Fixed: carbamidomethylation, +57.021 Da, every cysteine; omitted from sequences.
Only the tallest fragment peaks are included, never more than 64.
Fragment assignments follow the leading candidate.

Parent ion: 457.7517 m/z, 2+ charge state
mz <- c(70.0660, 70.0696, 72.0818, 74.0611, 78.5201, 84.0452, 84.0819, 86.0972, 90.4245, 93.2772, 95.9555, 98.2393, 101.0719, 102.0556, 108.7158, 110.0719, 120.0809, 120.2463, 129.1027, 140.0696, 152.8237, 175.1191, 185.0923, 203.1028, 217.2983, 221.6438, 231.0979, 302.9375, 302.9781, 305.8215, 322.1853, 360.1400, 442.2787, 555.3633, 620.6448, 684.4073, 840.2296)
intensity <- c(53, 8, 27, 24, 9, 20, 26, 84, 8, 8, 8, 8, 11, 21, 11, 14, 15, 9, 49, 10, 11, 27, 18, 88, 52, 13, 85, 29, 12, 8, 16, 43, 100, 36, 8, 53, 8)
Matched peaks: y4 at 442.2787, a2 at 203.1028, b2 at 231.0979, L/I immonium at 86.0972, y6 at 684.4073, P immonium at 70.0660, b3 at 360.1400, y5 at 555.3633, y1 at 175.1191, a1 at 74.0611, E immonium at 102.0556, E-H2O immonium at 84.0452, y4++ at 221.6438
Match: TEELPLGR (prob. 0.98)
PTMs: none; Formula: C39H67N11O14; Theoretical neutral mass: 913.4869 Da; Precursor mass error: +2.1 ppm; Share of listed intensity explained: 63%; Bond coverage: 4 of 7; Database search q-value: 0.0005; Protein match: Glutaminyl-peptide cyclotransferase-like protein (QPCTL, Q9NXS2); Taxon: Homo sapiens; Neutral mass: 913.489 Da; Stretches of unproven order: T1-E2, P5-G7

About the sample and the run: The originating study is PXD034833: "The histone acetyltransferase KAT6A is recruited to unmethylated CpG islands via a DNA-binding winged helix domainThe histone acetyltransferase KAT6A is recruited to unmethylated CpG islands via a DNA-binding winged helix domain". The sample analysed here came from Homo sapiens. Conditions of this sample: strain: HEK293; material: cells; extract: FLAG immunoprecipitation. Proteins were subjected to digestion with trypsin. Peptides were fragmented with HCD and the spectra were recorded on Q Exactive HF.